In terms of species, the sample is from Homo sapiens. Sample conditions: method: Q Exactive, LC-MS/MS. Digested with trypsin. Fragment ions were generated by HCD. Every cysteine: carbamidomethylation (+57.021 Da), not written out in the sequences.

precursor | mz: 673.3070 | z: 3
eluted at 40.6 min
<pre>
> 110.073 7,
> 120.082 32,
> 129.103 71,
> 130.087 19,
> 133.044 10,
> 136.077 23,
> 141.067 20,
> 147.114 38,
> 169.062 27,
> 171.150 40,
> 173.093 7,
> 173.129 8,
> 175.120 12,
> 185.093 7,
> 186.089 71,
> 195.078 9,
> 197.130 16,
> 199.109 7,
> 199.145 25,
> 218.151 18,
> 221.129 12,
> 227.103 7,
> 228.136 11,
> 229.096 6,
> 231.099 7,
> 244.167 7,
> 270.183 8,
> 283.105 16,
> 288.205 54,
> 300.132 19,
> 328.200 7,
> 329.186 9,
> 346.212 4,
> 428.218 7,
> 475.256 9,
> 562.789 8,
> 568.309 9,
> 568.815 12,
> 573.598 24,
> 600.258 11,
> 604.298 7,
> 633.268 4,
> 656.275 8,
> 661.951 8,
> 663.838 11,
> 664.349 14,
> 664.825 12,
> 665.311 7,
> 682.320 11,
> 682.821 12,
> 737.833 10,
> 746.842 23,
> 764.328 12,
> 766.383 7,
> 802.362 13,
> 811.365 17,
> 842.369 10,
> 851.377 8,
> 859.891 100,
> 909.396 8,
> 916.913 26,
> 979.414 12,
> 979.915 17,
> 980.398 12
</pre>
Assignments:
147.114 y1
218.151 y2
346.212 y3
475.256 y4
604.298 y5
764.328 y6
980.398 y8
682.320 y11²⁺
746.842 y12²⁺
811.365 y13²⁺
859.891 y14²⁺
573.598 y14³⁺
916.913 y15²⁺
186.089 b2
300.132 b3
129.103 y1-H2O
130.087 y1-NH3
328.200 y3-H2O
329.186 y3-NH3
737.833 y12-H2O²⁺
802.362 y13-H2O²⁺
851.377 y14-NH3²⁺
169.062 b2-NH3
283.105 b3-NH3
199.109 int PE-CO
227.103 int PE
229.096 int NN
133.044 immonium C(cam)
682.821 y11²⁺ iso1
Potential peptides:
  ANNPEQ[+0.9840]NRLSECEEQAK (70%)
  ANNPEQN[+0.9840]RLSECEEQAK (25%)
The site of the modification is ambiguous.
Species: Homo sapiens; Measured neutral mass: 2016.899 Da